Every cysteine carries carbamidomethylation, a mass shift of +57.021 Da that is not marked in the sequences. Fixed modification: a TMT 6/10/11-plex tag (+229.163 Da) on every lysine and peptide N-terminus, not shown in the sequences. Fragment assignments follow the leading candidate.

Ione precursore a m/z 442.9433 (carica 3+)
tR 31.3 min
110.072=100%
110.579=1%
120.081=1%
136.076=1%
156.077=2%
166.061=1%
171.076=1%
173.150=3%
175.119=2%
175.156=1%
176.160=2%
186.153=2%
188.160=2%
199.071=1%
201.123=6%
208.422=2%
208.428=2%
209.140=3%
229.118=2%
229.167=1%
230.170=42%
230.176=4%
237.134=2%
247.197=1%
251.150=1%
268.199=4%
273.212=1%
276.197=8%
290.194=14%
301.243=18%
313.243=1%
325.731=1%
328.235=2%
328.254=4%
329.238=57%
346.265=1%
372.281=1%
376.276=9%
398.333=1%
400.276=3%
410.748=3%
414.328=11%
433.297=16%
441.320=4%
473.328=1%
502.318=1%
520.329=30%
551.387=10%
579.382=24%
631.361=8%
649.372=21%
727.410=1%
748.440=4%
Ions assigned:
mz,ion
376.276,y1
433.297,y2
520.329,y3
649.372,y4
748.440,y5
329.238,b1
579.382,b3
290.194,b3 2+
502.318,y3-H2O
631.361,y4-H2O
301.243,a1
414.328,a2
551.387,a3
201.123,int. VE-CO
209.140,int. HV-CO
229.118,int. VE
237.134,int. HV
251.150,int. IH
110.072,imm(H)
230.170,intact tag
Rank 1: VIHVESGK
Chance of being right: 99%
Modified residues: only the fixed ones
Theoretical neutral mass: 1325.8073 Da
Error: +0.6 ppm
Explained intensity: 85%
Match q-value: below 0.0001
Source protein: SWI/SNF-related matrix-associated actin-dependent regulator of chromatin subfamily A member 4 (SMARCA4, P51532)
Location: 619-626
Organism: Homo sapiens
Precursor neutral mass: 1325.808 Da
Order taken from the database: I2-H3

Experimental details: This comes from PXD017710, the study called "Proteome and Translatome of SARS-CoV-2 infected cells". Derived from Homo sapiens. Sample conditions: run type: fraction series; material: cells; fraction: 7. The sample was digested using trypsin. Recorded with HCD fragmentation (instrument: Q Exactive HF).